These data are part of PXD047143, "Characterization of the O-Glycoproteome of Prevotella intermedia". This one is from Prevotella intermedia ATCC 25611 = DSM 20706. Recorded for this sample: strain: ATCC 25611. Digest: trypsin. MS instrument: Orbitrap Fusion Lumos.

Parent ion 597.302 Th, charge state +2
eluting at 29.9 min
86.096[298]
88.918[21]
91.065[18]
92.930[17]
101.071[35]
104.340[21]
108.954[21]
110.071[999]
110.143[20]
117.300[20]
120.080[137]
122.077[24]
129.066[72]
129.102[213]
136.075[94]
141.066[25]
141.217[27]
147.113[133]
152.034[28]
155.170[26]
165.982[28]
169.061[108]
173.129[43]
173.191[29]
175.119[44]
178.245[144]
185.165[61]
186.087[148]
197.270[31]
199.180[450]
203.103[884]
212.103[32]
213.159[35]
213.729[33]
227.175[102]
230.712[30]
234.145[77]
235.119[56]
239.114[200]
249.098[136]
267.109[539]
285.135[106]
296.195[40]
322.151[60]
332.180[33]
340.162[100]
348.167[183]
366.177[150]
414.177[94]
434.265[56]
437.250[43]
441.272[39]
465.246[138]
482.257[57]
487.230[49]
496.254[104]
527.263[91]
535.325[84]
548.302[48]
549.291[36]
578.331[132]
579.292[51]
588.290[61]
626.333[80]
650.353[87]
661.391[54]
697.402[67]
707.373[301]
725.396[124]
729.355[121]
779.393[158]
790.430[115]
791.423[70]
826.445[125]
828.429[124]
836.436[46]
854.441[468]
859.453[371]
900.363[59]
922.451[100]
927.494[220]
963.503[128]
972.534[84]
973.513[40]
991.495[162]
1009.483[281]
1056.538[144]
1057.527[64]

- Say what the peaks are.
  110.071  Imm-H
203.103  y2
267.109  b2
854.441  b7
707.373  b6
86.096  Imm-L/I
927.494  y8
239.114  a2
348.167  b3-H2O
991.495  b8
366.177  b3
1056.538  y9
465.246  b4
120.080  Imm-F
249.098  b2-H2O
578.331  b5
963.503  a8
826.445  a7
828.429  y7
729.355  y6
285.135  int. FH
496.254  b8^2+
340.162  y3
414.177  int. EFH
527.263  int. LEFH
588.290  prec-H2O^2+
185.165  int. VL-CO
322.151  y3-H2O
235.119  int. HP
487.230  y4
836.436  b7-H2O
437.250  a4
441.272  int. EVVL
213.159  int. VL

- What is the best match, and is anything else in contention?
  * HEVVLEFHPS (99%)